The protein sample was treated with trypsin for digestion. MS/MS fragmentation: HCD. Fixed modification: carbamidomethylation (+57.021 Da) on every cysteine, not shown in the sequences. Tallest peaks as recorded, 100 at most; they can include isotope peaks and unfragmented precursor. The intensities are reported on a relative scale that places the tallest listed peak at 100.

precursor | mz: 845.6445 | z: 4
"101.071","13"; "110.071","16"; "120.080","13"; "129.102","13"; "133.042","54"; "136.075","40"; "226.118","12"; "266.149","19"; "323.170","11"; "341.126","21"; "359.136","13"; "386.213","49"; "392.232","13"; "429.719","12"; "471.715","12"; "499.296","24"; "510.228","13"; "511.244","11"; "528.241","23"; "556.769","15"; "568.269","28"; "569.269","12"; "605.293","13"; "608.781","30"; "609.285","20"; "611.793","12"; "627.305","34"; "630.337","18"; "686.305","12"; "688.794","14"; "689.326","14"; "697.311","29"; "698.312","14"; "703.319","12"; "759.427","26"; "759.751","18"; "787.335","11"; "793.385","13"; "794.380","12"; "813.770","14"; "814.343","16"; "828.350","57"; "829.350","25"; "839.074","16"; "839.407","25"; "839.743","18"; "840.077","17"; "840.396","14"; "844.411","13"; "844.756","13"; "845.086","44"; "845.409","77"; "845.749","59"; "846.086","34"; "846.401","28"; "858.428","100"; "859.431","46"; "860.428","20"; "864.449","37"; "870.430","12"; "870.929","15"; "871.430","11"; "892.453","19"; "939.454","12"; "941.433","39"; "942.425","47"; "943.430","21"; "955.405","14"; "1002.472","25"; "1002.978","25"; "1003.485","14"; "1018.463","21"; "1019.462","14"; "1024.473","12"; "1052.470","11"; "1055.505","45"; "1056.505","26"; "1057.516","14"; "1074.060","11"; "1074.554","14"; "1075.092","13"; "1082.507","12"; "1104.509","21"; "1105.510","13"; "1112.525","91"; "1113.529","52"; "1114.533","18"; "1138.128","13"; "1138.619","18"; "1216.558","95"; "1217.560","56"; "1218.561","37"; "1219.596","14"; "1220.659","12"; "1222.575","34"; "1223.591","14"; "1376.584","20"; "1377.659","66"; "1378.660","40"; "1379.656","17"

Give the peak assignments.
386.213 = y3 +PNR, 499.296 = y4 +L, 630.337 = y5 +M, 858.428 = y7 +PM, 429.719 = y7++, 1018.463 = y8 +C, 1216.558 = y10 +PT, 608.781 = y10++, 1376.584 = y11 +C, 688.794 = y11++, 686.305 = b7, 942.425 = b9 +QQ, 471.715 = b9++, 1055.505 = b10 +L, 1112.525 = b11 +G, 556.769 = b11++, 605.293 = b12++ +P, 1377.659 = b14 +PA, 1082.507 = b22++, 793.385 = b17-NH3++, 101.071 = a2, 226.118 = internal APG, 266.149 = internal PPA, 323.170 = internal GPPA, 341.126 = internal CPT-H2O, 359.136 = internal CPT, 528.241 = internal PGATSN, 110.071 = H immonium, 120.080 = F immonium, 133.042 = C(cam) immonium, 609.285 = y10++ M+1, 859.431 = y7 M+1, 860.428 = y7 M+2, 943.430 = b9 M+1, 1019.462 = y8 M+1, 1056.505 = b10 M+1, 1057.516 = b10 M+2, 1113.529 = b11 M+1, 1114.533 = b11 M+2, 1217.560 = y10 M+1, 1218.561 = y10 M+2, 1378.660 = b14 M+1, 1379.656 = b14 M+2

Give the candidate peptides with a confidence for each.
AGMAAHFQQLGPPAPGATSNVCPTCPMMLPNR (prob. 99%)

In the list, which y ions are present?
y3, y4, y5, y7, y8, y10 and y11.

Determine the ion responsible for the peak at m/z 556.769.
At m/z 556.769 the ion is b11++, which denotes the first 11 residues (AGMAAHFQQLG), charge 2+.